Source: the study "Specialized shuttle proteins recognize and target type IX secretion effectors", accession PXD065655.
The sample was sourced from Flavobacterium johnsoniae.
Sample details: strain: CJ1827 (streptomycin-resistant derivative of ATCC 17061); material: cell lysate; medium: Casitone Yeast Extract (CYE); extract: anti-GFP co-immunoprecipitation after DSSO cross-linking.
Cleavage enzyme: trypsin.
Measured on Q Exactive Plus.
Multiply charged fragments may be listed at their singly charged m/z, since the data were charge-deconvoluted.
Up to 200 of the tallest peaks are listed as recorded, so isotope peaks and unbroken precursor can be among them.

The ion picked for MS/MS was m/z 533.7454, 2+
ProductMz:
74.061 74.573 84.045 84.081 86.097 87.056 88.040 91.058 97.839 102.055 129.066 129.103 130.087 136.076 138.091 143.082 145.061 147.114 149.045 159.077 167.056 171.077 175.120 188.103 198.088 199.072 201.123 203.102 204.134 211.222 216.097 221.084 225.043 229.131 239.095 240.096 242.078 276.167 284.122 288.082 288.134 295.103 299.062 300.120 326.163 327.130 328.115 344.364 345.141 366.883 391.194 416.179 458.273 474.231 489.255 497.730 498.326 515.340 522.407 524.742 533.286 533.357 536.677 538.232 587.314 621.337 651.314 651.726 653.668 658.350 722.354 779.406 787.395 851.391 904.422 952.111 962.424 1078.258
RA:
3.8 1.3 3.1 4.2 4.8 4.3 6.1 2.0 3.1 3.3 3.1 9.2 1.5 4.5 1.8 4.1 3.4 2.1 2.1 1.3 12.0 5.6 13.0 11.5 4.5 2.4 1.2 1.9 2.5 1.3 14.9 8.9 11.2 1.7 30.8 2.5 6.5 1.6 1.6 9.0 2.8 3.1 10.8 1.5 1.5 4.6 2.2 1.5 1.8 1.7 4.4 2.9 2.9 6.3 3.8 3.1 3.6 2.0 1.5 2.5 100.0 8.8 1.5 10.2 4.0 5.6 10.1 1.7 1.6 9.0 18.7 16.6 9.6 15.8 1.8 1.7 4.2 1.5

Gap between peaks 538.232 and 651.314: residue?
The gap equals 113.082 and corresponds to leucine or isoleucine (L/I), which has a residue mass of 113.084.

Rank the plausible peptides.
NTEAIM(+15.99)TDR [99%]

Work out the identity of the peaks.
y1 = 175.120; y3 = 391.194; y4 = 538.232; y5 = 651.314; y5++ = 326.163; y6 = 722.354; y7 = 851.391; b2 = 216.097; b3 = 345.141; b4 = 416.179; y4-CH4SO = 474.231; y5-CH4SO = 587.314; y6-CH4SO = 658.350; y7-CH4SO = 787.395; b2-H2O = 198.088; b2-NH3 = 199.072; b3-H2O = 327.130; b3-NH3 = 328.115; a1 = 87.056; a2 = 188.103; p-H2O++ = 524.742; imm(T) = 74.061; imm(E-H2O) = 84.045; imm(L/I) = 86.097; imm(D) = 88.040; imm(E) = 102.055

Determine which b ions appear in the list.
b2, b3 and b4.

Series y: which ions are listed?
y1, y3, y4, y5, y6 and y7.